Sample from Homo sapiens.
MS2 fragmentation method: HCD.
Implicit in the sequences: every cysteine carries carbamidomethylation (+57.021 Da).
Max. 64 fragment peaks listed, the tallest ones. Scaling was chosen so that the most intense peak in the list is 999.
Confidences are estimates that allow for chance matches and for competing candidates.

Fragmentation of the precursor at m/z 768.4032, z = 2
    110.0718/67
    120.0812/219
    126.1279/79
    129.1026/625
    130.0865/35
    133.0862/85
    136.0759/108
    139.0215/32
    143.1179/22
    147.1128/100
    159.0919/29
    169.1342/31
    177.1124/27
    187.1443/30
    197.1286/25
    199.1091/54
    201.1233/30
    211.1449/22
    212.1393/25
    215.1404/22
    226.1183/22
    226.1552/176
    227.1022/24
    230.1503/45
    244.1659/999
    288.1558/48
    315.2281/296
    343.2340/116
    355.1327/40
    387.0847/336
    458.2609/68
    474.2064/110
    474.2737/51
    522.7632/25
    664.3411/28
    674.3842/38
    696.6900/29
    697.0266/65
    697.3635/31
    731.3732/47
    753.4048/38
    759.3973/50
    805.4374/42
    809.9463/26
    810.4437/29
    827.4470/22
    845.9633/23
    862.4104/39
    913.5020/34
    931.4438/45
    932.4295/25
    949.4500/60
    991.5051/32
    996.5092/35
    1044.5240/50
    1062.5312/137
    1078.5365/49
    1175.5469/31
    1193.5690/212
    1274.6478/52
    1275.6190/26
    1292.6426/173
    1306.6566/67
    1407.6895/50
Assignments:
  129.10 y(1)-H2O
  130.09 y(1)-NH3
  147.11 y(1)
  159.09 immonium W
  169.13 internal VP-CO
  187.14 internal TI-CO
  197.13 internal VP
  201.12 internal SI
  212.14 b(2)-H2O
  215.14 internal TI
  226.16 y(2)-H2O
  230.15 b(2)
  244.17 y(2)
  343.23 b(3)
  458.26 b(4)
  474.27 y(4)
  522.76 b(9)-H2O^2
  674.38 y(6)
  731.37 b(6)
  759.40 parent-H2O^2
  805.44 y(7)
  862.41 b(7)
  931.44 b(8)-H2O
  932.43 b(8)-NH3
  949.45 b(8)
  991.51 y(8)
  1044.52 b(9)-H2O
  1062.53 b(9)
  1078.54 y(9)
  1175.55 b(10)-H2O
  1193.57 b(10)
  1275.62 b(11)-NH3
  1292.64 b(11)
  1306.66 y(11)
  1407.69 y(12)
ID: KTIDSWMSIMVPK
Reliability: 0.99
Competing matches: none
PTMs: none; Theoretical neutral mass: 1534.7888 Da; Explained intensity: 64%; Protein match: Glia-derived nexin (SERPINE2, P07093); Observed mass: 1534.792 Da